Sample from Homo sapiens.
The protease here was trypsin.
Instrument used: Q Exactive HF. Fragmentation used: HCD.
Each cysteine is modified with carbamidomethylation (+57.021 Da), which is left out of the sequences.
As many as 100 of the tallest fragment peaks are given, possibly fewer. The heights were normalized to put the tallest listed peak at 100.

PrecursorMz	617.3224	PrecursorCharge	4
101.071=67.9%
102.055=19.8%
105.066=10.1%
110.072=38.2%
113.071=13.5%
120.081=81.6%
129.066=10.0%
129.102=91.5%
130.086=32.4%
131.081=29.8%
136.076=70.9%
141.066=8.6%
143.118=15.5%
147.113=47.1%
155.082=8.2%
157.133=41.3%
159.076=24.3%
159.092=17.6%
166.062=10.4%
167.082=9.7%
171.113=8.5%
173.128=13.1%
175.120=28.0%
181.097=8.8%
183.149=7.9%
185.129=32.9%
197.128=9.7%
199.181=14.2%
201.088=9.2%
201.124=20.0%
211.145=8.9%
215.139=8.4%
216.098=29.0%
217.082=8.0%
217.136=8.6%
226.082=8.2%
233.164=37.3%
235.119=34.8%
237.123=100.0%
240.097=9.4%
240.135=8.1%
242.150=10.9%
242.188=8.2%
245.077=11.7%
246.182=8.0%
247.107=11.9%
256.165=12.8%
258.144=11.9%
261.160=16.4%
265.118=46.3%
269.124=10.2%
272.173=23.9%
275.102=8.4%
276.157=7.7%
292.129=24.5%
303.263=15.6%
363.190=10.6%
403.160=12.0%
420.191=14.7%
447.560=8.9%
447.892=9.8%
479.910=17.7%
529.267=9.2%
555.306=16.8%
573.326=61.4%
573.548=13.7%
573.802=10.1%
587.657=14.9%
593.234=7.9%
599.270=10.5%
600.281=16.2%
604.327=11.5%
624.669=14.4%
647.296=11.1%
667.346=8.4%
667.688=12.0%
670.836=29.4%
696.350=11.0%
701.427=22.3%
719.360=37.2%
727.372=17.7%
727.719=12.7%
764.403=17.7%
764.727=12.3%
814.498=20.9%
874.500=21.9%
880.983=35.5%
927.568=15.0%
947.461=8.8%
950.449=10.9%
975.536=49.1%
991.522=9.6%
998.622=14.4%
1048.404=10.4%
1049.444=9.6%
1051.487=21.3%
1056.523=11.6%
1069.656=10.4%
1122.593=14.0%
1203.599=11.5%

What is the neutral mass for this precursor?
2465.260 Da, obtained as 4 × (m/z − 1.00728).

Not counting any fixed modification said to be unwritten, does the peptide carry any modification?
Modifications to report: none.

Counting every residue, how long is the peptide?
The peptide is 22 residues long.

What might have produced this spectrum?
ASQYQQPHENDVAALLKPISEK
How sure: 99%

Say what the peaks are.
147.11 y1 | 276.16 y2 | 363.19 y3 | 573.33 y5 | 701.43 y6 | 814.50 y7 | 272.17 y7+++ | 998.62 y9 | 1069.66 y10 | 555.31 y15+++ | 880.98 y16++ | 587.66 y16+++ | 727.37 y19+++ | 159.08 b2 | 947.46 b17++ | 129.10 y1-H2O | 130.09 y1-NH3 | 258.14 y2-H2O | 141.07 b2-H2O | 269.12 b3-H2O | 131.08 a2 | 242.15 int. VAA | 256.17 int. AAL | 420.19 int. QYQ | 593.23 int. PHEND | 101.07 imm. Q | 102.06 imm. E | 110.07 imm. H | 136.08 imm. Y

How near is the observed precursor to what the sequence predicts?
Referenced to the computed m/z of 617.3210, the error is +2.2 ppm.